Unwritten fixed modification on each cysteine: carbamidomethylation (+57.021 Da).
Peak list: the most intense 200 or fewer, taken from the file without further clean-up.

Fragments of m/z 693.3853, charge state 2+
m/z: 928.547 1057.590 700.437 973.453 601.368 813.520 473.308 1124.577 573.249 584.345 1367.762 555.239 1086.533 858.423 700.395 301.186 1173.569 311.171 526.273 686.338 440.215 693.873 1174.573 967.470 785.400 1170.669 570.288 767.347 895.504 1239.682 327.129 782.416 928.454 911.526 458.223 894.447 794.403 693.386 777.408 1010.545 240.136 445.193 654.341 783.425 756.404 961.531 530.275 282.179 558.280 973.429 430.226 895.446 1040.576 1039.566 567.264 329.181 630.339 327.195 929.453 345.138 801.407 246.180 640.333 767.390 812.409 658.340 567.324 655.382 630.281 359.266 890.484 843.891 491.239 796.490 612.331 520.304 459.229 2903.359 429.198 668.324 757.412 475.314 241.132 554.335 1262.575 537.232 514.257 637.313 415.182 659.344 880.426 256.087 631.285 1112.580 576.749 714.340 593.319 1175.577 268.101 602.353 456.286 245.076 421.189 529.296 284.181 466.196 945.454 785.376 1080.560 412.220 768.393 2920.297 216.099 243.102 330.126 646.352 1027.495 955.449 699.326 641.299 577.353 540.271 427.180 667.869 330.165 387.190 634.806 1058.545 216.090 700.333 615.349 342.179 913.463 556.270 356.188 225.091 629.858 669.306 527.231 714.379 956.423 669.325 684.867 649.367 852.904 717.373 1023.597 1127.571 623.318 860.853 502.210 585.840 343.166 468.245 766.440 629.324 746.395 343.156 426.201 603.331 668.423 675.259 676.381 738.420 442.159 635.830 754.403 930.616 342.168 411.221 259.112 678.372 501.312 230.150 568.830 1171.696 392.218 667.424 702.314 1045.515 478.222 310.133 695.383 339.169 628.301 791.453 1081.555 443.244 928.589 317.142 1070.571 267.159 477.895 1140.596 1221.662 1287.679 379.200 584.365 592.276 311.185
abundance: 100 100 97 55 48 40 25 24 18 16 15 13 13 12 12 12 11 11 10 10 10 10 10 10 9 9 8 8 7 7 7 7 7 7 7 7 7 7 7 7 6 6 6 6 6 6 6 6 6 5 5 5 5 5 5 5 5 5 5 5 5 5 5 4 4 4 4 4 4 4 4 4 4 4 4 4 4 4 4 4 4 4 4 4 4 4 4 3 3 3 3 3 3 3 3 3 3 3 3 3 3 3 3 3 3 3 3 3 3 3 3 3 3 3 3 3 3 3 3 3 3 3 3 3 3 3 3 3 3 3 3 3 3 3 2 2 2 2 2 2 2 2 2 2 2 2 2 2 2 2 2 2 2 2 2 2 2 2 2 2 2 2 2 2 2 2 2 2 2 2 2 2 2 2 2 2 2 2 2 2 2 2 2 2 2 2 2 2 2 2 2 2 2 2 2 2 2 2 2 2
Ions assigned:
  216.099 b3
  245.076 internal-ED
  246.180 y2
  301.186 a4
  311.171 b4-H2O
  329.181 b4
  330.165 internal-SLE
  342.179 internal-VQN
  359.266 y3
  387.190 internal-GSLE
  430.226 a5
  440.215 b5-H2O
  445.193 internal-SLED
  456.286 y4-NH3
  458.223 b5
  459.229 b5 isotope
  473.308 y4
  529.296 y9++
  555.239 b6-H2O
  573.249 b6
  584.345 y5-NH3
  585.840 y10++
  601.368 y5
  658.340 a7
  659.344 a7 isotope
  668.324 b7-H2O
  669.325 b7-H2O isotope
  684.867 precursor-NH3++
  686.338 b7
  693.386 precursor++
  700.437 y6
  757.412 a8
  767.390 b8-H2O
  768.393 b8-H2O isotope
  785.400 b8
  796.490 y7-NH3
  813.520 y7
  911.526 y8-NH3
  913.463 b9
  928.547 y8
  1027.495 b10
  1039.566 y9-H2O
  1040.576 y9-NH3
  1057.590 y9
  1140.596 b11
  1170.669 y10
  1221.662 b12-H2O
  1239.682 b12
Leading candidate: AGSLEDIVQNLVK
Chance of being right: 99%
Formula: C60H104N16O21
Protein match: Pathogen-related protein (EDS130_LOCUS7143, A0A813VLA9)
Likely co-fragmented peptide: CFLSLFENMAR, charge 2, m/z 694.33; its peaks: b3 421.189, y4 491.239, y6 767.347, y8 967.470

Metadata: The sample analysed here came from Adineta vaga. The sample: material: whole animal soluble protein extract. Digestion enzyme: trypsin. The mass spectrometer was timsTOF Pro.